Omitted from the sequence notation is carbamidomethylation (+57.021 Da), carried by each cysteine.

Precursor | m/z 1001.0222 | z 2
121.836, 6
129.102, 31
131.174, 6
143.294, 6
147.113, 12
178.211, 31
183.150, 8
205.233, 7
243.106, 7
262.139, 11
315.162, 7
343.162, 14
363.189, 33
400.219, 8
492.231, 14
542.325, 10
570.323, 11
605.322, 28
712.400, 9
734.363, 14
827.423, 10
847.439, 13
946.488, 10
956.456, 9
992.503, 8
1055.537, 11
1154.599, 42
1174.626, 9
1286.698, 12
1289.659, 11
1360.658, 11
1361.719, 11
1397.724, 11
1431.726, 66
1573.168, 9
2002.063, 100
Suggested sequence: KVGDAVAADEVVLEIETDK - 99%
PTMs: none
Chemical formula: C86H145N21O33
Mass error: -0.8 ppm
Bond coverage: 14 of 18
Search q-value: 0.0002
Measured neutral mass: 2000.030 Da
Residues whose order the peaks leave open: K1-D4, A5-V6
What each peak is: 147.113 = y1 +K, 262.139 = y2 +D, 363.189 = y3 +T, 492.231 = y4 +E, 605.322 = y5 +I, 734.363 = y6 +E, 847.439 = y7 +L, 1174.626 = y10 +EVV, 1289.659 = y11 +D, 1360.658 = y12 +A, 1431.726 = y13 +A, 400.219 = b4, 570.323 = b6 +AV, 712.400 = b8 +AA, 827.423 = b9 +D, 956.456 = b10 +E, 1055.537 = b11 +V, 1154.599 = b12 +V, 129.102 = y1-H2O, 992.503 = prec-NH3²⁺, 343.162 = internal VGDA

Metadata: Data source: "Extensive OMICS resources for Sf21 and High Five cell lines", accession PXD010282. Organisms in this study: Spodoptera frugiperda and Trichoplusia ni. Protease: trypsin. Fragment peaks have been charge-reduced to 1+ wherever their charge could be determined.